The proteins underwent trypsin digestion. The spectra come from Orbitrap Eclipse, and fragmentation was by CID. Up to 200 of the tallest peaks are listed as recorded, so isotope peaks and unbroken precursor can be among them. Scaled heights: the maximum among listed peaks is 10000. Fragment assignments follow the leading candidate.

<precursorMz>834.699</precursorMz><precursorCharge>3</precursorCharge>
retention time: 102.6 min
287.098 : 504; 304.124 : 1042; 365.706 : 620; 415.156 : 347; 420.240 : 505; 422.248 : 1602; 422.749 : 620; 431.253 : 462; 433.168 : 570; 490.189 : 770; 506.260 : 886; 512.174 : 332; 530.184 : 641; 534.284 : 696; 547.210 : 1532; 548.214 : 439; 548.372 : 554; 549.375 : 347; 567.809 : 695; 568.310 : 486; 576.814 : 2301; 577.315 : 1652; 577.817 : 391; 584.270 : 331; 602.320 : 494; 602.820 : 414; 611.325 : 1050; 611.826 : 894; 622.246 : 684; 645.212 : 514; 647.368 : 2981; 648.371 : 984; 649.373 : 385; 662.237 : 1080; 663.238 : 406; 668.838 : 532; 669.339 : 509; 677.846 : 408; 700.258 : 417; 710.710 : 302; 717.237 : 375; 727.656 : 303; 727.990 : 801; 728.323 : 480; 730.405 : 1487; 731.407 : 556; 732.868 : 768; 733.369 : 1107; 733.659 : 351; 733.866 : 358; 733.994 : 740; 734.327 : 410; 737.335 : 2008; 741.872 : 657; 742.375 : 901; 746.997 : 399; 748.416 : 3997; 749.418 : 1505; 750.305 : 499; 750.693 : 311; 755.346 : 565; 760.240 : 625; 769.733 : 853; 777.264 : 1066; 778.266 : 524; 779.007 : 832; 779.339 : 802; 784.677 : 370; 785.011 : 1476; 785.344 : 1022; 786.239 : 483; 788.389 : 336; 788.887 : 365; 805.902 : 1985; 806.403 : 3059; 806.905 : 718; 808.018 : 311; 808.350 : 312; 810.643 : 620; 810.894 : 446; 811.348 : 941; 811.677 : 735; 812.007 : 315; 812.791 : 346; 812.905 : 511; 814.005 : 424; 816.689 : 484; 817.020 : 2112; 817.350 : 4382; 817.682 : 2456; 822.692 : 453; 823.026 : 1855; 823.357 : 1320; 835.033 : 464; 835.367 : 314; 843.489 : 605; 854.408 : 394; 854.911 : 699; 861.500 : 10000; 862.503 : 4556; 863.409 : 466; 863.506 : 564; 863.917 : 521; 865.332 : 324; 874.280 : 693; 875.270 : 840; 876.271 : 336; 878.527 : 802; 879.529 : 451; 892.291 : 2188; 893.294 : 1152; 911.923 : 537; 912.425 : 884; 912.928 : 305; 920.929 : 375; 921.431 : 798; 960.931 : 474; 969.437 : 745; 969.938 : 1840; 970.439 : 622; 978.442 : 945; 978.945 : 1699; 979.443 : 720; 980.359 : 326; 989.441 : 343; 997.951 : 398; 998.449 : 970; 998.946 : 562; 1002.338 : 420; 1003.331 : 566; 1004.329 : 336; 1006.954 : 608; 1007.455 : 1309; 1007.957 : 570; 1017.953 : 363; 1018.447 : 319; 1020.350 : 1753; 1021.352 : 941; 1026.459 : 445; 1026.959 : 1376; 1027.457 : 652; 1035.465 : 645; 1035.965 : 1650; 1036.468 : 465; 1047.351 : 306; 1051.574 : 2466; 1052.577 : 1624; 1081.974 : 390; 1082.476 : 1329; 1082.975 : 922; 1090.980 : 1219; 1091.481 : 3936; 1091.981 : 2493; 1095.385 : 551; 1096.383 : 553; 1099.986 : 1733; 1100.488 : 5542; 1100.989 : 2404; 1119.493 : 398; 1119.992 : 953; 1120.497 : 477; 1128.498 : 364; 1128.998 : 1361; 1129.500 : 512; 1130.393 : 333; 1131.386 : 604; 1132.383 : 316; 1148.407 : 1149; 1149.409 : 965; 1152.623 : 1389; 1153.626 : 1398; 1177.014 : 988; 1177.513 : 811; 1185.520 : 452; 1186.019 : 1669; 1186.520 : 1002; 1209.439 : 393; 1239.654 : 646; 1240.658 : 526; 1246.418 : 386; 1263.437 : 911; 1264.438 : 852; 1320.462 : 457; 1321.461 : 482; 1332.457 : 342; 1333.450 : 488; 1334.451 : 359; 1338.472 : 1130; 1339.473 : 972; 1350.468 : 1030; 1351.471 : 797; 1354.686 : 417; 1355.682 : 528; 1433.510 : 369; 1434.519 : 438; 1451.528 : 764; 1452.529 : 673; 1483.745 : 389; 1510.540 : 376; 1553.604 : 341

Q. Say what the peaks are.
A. 304.12 (y3), 433.17 (y4), 490.19 (y5), 547.21 (y6), 662.24 (y7), 777.26 (y8), 892.29 (y9), 1020.35 (y10), 1148.41 (y11), 1263.44 (y12), 1350.47 (y13), 420.24 (b1), 534.28 (b2), 647.37 (b3), 748.42 (b4), 861.50 (b5), 1051.57 (b6), 1152.62 (b7), 1239.65 (b8), 1354.69 (b9), 287.10 (y3-17), 415.16 (y4-18), 530.18 (y6-17), 645.21 (y7-17), 760.24 (y8-17), 874.28 (y9-18), 875.27 (y9-17), 1002.34 (y10-18), 1003.33 (y10-17), 1130.39 (y11-18), 1131.39 (y11-17), 1246.42 (y12-17), 1332.46 (y13-18), 1333.45 (y13-17), 1433.51 (y14-18), 730.41 (b4-18), 843.49 (b5-18), 506.26 (internal TLW[Trp->Kynurenin]T), 548.21 (y6 isotope), 648.37 (b3 isotope), 649.37 (b3 2nd isotope), 663.24 (y7 isotope), 731.41 (b4-18 isotope), 749.42 (b4 isotope), 778.27 (y8 isotope), 862.50 (b5 isotope), 863.51 (b5 2nd isotope), 876.27 (y9-17 isotope), 893.29 (y9 isotope), 1004.33 (y10-17 isotope), 1021.35 (y10 isotope), 1052.58 (b6 isotope), 1132.38 (y11-17 isotope), 1149.41 (y11 isotope), 1153.63 (b7 isotope), 1240.66 (b8 isotope), 1264.44 (y12 isotope), 1334.45 (y13-17 isotope), 1351.47 (y13 isotope), 1355.68 (b9 isotope), 1434.52 (y14-18 isotope)

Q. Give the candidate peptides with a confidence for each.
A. [TMTpro]-DNLTLW[Trp->Kynurenin]TSDQQDDDGGEGNN
Confidence in the match: fairly confident, 90%
Also possible: none

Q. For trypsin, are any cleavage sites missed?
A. None were missed.

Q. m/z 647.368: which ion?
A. m/z 647.368 represents b3, namely the first 3 residues (DNL), charge 1+.